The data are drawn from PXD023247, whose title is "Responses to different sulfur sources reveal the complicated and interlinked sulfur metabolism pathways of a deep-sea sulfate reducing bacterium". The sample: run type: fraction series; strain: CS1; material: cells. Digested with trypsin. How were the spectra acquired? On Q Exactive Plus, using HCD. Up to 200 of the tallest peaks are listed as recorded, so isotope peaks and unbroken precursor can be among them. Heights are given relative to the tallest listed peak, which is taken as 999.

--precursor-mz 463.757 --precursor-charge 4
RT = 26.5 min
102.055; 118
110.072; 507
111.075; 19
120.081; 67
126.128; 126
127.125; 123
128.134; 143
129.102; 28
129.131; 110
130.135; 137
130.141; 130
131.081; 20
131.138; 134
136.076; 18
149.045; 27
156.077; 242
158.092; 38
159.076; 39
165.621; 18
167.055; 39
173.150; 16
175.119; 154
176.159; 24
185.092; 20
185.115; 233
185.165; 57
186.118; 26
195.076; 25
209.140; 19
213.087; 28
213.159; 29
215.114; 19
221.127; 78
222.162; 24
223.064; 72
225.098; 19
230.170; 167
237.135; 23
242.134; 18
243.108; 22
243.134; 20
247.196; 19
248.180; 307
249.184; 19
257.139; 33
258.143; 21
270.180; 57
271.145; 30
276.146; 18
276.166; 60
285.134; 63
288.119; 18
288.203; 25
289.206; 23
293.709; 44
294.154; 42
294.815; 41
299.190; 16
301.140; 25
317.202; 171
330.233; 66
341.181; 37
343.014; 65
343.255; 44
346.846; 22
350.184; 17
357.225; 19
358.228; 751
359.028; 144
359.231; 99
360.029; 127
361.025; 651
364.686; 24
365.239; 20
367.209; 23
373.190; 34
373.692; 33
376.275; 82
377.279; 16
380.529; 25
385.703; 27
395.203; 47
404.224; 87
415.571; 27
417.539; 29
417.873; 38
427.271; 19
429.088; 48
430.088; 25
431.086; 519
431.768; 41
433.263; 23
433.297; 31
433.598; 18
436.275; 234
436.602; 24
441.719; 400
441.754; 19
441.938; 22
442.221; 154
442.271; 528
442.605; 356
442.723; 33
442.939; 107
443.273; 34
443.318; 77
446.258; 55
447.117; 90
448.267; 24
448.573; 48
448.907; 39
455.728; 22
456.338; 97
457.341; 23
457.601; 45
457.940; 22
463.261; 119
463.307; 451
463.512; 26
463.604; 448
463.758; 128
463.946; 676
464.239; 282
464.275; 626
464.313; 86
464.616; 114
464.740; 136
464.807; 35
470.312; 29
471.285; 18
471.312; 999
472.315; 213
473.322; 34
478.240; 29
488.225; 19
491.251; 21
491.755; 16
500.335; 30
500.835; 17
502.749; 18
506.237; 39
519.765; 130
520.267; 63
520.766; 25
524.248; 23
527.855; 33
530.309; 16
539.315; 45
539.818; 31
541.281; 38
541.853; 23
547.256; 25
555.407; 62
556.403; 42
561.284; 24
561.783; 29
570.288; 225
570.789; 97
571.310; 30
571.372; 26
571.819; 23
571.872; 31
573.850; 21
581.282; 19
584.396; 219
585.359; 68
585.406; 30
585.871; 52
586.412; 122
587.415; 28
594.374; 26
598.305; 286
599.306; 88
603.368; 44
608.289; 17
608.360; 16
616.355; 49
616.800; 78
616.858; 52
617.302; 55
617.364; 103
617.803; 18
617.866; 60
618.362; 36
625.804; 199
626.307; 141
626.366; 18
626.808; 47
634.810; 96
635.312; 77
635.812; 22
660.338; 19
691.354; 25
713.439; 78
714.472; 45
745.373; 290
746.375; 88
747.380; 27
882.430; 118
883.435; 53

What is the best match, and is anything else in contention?
[TMT6plex]-QLLETGVHFGHQTR
Reliability: almost certain

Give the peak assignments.
b2	471.31
b1	358.23
H immonium	110.07
y7++	441.72
y6	745.37
y5	598.31
y10++	570.29
b3	584.40
b2 iso1	472.32
y11-H2O++	625.80
cleaved tag	230.17
y7++ iso1	442.22
y1	175.12
tag reporter	128.13
y11-H2O++ iso1	626.31
tag reporter	130.14
tag reporter	131.14
tag reporter	130.14
y9++	519.77
precursor++++	463.76
tag reporter	126.13
tag reporter	127.13
E immonium	102.06
y7	882.43
tag reporter	129.13
b1 iso1	359.23
y10++ iso1	570.79
y11++	634.81
y5 iso1	599.31
y6 iso1	746.38
y3	404.22
b4	713.44
y11++ iso1	635.31
a2	443.32
F immonium	120.08
a1	330.23
internal-HF	285.13
y9++ iso1	520.27
y2	276.17
y7 iso1	883.44
y11-H2O++ iso2	626.81
internal-TGVH	395.20
a3	556.40
internal-GVH	294.15
y7+++	294.82
internal-TG	159.08
y1-NH3	158.09
y4	541.28
y6++	373.19
b2 iso2	473.32
y7++ iso2	442.72
internal-HF-CO	257.14
y6++ iso1	373.69
y4++	271.15
y10-H2O++ iso1	561.78
y6 iso2	747.38
y9++ iso2	520.77
y10+++	380.53
y12++	691.35
y10-H2O++	561.28
internal-VH	237.14
y9+++	346.85
y11++ iso2	635.81
y8++	491.25
internal-TGV	258.14
internal-LE	243.13
internal-TG-CO	131.08
H immonium iso1	111.08
y5-NH3	581.28
internal-VH-CO	209.14
internal-ETG	288.12
y8++ iso1	491.76

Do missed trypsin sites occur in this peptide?
There are none.